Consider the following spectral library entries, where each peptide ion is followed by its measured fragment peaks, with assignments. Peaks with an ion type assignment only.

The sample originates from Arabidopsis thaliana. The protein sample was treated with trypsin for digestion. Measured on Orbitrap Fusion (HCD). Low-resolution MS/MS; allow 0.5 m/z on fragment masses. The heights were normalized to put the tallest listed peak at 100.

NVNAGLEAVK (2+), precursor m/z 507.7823
214.1 42 b2
311.1 10 b3-NH3
317.2 20 y3
328.1 7 b3
446.4 11 y4
559.5 15 y5
616.3 37 y6
617.3 14 y6 13C
687.4 36 y7
688.4 20 y7 13C
784.5 13 y8-NH3
801.5 100 y8
802.4 47 y8 13C
Reliability: 99%

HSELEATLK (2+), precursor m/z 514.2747
225.1 28 b2
260.0 9 y2
354.0 8 b3
432.1 14 y4
467.2 6 b4
505.3 100 p-H2O^2
596.3 16 b5
667.3 19 b6
750.3 26 b7-H2O
768.3 10 b7
785.4 11 y7-H2O
803.4 23 y7
804.5 6 y7 13C
872.5 7 y8-H2O
890.5 47 y8
891.4 20 y8 13C
Reliability: 99%

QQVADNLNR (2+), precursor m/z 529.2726
239.1 32 b2-H2O
240.1 56 b2-NH3
257.1 15 b2
272.2 6 y2-NH3
289.1 8 y2
338.2 7 b3-H2O
339.2 25 b3-NH3
401.3 8 y7^2
402.2 11 y3
410.2 11 b4-NH3
456.2 11 y8-H2O^2
516.3 46 y4
517.3 14 y4 13C
520.2 100 p-H2O^2
524.2 14 b5-H2O
631.3 53 y5
632.3 15 y5 13C
685.2 8 y6-NH3
702.4 94 y6
703.5 48 y6 13C
752.3 5 b7-NH3
784.4 7 y7-NH3
801.4 81 y7
802.5 38 y7 13C
912.4 5 y8-NH3
929.5 9 y8
Reliability: 99%

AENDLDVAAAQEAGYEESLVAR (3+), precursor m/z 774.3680
201.1 38 b2
246.1 37 y2
345.2 18 y3
430.1 24 b4
458.3 30 y4
515.2 13 a5
545.3 34 y5
658.3 16 b6
674.4 54 y6
747.3 14 y14^2
757.3 26 b7
803.4 65 y7
804.4 20 y7 13C
899.4 21 b9
900.5 14 b9 13C
966.6 45 y8
1023.6 100 y9
1024.5 53 y9 13C
1094.6 57 y10
1095.5 34 y10 13C
1223.6 98 y11
1224.6 51 y11 13C
Reliability: 99%

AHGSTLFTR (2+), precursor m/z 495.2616
209.1 52 b2
266.1 5 b3
459.8 29 y8^2
637.5 6 y5
724.4 17 y6
725.4 6 y6 13C
764.5 9 y7-NH3
781.4 100 y7
782.4 55 y7 13C
Reliability: 99%